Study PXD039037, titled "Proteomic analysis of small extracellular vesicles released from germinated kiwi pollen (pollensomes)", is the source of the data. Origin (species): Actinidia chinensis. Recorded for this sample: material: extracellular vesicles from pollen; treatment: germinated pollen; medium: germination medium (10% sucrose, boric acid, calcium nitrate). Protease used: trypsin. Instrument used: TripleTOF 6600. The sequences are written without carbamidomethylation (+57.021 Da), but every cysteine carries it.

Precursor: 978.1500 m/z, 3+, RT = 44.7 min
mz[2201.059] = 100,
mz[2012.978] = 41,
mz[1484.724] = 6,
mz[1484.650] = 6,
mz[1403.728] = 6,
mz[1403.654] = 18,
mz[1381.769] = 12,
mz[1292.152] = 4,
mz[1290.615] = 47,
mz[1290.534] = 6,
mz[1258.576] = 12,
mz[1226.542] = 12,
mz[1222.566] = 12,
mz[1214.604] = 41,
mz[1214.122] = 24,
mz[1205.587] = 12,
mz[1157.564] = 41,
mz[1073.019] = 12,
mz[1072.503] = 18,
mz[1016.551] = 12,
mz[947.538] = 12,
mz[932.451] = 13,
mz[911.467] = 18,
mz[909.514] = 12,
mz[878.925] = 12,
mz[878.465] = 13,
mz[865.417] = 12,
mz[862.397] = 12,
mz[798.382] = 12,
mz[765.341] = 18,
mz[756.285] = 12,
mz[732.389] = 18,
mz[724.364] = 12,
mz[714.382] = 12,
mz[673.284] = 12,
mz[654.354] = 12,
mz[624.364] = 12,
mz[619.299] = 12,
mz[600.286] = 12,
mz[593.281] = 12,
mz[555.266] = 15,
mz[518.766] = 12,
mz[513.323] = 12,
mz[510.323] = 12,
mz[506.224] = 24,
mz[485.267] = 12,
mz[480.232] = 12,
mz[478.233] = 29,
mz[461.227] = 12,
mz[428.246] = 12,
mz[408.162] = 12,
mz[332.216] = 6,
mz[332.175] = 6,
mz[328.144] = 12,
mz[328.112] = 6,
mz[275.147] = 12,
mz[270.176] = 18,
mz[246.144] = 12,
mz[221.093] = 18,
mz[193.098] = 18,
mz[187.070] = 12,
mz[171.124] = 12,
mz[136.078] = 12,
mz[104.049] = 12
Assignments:
1290.62	y11
1403.65	y12
2012.98	y18
1072.50	y19++
2201.06	y20
1157.56	y21++
1214.12	y22++
1292.15	y24++
221.09	b2
506.22	b5
619.30	b6
732.39	b7
862.40	y7-H2O
593.28	y10-H2O++
1205.59	y22-NH3++
714.38	b7-H2O
193.10	a2
187.07	int EG
136.08	immonium Y
Best match: GYEGVLLGMGNPLLDISSHVDQDFLDK
Est. probability: 0.90
PTMs: none | Calculated mass: 2931.4324 Da | Precursor mass error: -1.4 ppm | Bonds covered: 9 of 26 | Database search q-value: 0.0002 | Residues the ladder does not order: G1-Y2, G4-V5, G10-D15, S17-K27